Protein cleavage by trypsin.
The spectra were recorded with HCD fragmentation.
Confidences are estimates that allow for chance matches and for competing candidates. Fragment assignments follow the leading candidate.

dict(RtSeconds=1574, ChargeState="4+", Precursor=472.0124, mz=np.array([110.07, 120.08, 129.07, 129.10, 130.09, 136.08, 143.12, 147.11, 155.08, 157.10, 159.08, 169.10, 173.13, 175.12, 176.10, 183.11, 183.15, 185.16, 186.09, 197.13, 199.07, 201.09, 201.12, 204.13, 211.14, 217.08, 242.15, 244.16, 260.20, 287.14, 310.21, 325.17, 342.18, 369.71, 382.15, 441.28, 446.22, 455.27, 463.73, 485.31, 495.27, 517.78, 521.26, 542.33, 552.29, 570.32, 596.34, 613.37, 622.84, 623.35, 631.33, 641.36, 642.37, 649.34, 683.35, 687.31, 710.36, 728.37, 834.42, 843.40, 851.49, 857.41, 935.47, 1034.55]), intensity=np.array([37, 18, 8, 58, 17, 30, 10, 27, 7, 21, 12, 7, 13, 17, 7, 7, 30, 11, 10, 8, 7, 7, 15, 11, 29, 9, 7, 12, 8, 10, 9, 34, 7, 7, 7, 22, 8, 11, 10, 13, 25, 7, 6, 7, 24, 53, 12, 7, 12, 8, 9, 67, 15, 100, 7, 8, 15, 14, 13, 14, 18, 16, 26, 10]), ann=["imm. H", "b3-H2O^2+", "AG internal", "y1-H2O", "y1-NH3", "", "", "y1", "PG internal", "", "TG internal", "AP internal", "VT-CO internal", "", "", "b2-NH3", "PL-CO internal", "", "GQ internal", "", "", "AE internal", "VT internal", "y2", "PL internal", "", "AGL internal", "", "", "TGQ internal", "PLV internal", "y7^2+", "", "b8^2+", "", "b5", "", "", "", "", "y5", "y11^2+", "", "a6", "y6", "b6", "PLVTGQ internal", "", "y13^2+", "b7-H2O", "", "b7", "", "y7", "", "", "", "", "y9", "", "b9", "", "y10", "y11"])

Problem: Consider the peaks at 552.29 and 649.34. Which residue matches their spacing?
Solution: Peak-to-peak difference 97.05; matches proline (P), residue mass 97.05.

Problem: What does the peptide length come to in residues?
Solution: Residues: 20.

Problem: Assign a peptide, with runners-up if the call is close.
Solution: KAGLAEAPLVTGQPGPGHGK (prob. 99%)